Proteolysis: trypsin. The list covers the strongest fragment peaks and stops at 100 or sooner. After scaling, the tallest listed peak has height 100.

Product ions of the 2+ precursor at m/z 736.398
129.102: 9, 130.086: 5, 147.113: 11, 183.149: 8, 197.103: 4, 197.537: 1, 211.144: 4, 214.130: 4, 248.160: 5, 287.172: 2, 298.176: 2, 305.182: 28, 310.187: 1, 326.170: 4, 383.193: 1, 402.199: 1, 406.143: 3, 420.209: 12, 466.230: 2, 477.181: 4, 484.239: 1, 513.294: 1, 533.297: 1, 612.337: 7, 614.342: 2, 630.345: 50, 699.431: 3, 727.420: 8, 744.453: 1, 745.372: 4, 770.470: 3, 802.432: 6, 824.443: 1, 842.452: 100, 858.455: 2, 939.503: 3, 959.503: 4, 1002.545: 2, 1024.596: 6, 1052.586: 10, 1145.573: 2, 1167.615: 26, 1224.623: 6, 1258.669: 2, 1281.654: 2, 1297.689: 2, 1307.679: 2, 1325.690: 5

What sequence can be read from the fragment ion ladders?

Taking the precursor at m/z 736.398 with its charge of 2+, we get a neutral mass of 1470.781 Da.

For the y series, read from the C-terminus and start from water plus a proton (19.018):
y1 147.113: +128.095 = K
y2 248.160: +101.047 = T
y3 305.182: +57.022 = G
y4 420.209: +115.027 = D
y5 533.297: +113.088 = L/I
y6 630.345: +97.048 = P
y7 745.372: +115.027 = D
y8 858.455: +113.083 = L/I
y9 959.503: +101.048 = T
y10 1145.573: +186.070 = W
y11 1258.669: +113.096 = L/I
Taking the last y ion from MH+ leaves 213.12 = a gap that may be G + R, or N + V (this step gives no order)

b series, read from the N-terminus, beginning at a proton (1.007):
b2 214.130: +213.123 = a gap that may be G + R, or N + V (this step gives no order)
b4 513.294: +299.164 = a gap that may be L/I + W (this step gives no order)
b5 614.342: +101.048 = T
b6 727.420: +113.078 = L/I
b7 842.452: +115.032 = D
b8 939.503: +97.051 = P
b9 1052.586: +113.083 = L/I
b10 1167.615: +115.029 = D
b12 1325.690: +158.075 = a gap that may be A + S, or G + T (this step gives no order)
Last b ion to MH+ minus water: 128.09 = K

Reading, N- to C-terminus: <gap 213.123>LWTLDPLDGTK (unresolved stretches are given as masses). I and L are not distinguished.

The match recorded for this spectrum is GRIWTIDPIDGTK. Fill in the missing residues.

Gap 213.123 -> GR (213.123)
The peptide's calculated mass is 1470.783 Da.

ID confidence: 99%
Explained peaks: [(129.102, "y1-H2O"), (130.086, "y1-NH3"), (147.113, "y1"), (183.149, "internal-PI-CO"), (197.103, "b2-NH3"), (211.144, "internal-PI"), (214.130, "b2"), (248.160, "y2"), (287.172, "y3-H2O"), (305.182, "y3"), (310.187, "b3-NH3"), (326.170, "internal-IDP"), (383.193, "internal-PIDG"), (402.199, "y4-H2O"), (420.209, "y4"), (484.239, "internal-PIDGT"), (513.294, "b4"), (533.297, "y5"), (612.337, "y6-H2O"), (614.342, "b5"), (630.345, "y6"), (699.431, "a6"), (727.420, "b6"), (745.372, "y7"), (824.443, "b7-H2O"), (842.452, "b7"), (858.455, "y8"), (939.503, "b8"), (959.503, "y9"), (1024.596, "a9"), (1052.586, "b9"), (1145.573, "y10"), (1167.615, "b10"), (1258.669, "y11"), (1297.689, "a12"), (1307.679, "b12-H2O"), (1325.690, "b12")]